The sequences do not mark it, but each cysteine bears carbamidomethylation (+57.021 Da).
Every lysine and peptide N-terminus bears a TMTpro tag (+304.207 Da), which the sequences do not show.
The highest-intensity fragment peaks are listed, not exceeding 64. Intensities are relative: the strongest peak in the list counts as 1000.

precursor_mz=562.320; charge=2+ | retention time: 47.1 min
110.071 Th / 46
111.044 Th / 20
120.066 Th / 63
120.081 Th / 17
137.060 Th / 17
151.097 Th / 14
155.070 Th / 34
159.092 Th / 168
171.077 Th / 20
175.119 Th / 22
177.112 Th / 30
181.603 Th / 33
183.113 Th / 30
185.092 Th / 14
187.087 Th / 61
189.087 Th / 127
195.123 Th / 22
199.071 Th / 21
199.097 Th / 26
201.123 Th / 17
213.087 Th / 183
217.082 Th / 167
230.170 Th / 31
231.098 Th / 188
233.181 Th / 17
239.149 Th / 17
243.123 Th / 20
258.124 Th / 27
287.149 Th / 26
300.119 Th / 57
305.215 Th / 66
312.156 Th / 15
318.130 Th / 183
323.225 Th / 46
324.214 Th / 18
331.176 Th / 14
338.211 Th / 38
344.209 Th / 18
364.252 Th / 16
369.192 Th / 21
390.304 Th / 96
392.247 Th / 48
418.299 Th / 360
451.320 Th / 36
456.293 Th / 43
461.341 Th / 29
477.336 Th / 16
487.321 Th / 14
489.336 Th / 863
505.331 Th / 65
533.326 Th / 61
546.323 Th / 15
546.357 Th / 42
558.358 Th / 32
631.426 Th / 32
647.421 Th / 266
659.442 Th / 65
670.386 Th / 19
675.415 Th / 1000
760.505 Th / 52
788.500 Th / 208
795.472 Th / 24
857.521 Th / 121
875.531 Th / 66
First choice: IAWISET
Confidence in the match: firm, 98%
Other possibilities: none found
Mods: only the fixed ones
Formula: C46[13C]7H83N9[15N]2O15
Calculated mass: 1122.6246 Da
Share of listed intensity explained: 74%
Protein: ATP-binding cassette sub-family E member 1 (Abce1, P61222)
Protein's organism: Mus musculus
Observed mass: 1122.625 Da
Order taken from the database: none
Ions assigned: [(120.066, "y1"), (159.092, "Imm-W"), (183.113, "internal IS-H2O"), (189.087, "internal SE-CO"), (199.071, "internal SE-H2O"), (201.123, "internal IS"), (217.082, "internal SE"), (231.098, "y2-H2O"), (258.124, "internal AW"), (305.215, "whole tag"), (318.130, "y3-H2O"), (390.304, "a1"), (418.299, "b1"), (461.341, "a2"), (489.336, "b2"), (647.421, "a3"), (675.415, "b3"), (760.505, "a4"), (788.500, "b4"), (857.521, "b5-H2O"), (875.531, "b5")]

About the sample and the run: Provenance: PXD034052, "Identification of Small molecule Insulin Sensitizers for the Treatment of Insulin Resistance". The material is from Mus musculus. The sample: multiplex: pooled TMTpro-16plex channels of mixed experimental conditions. Digested with trypsin. For these measurements the instrument was Orbitrap Eclipse and fragmentation was done by HCD.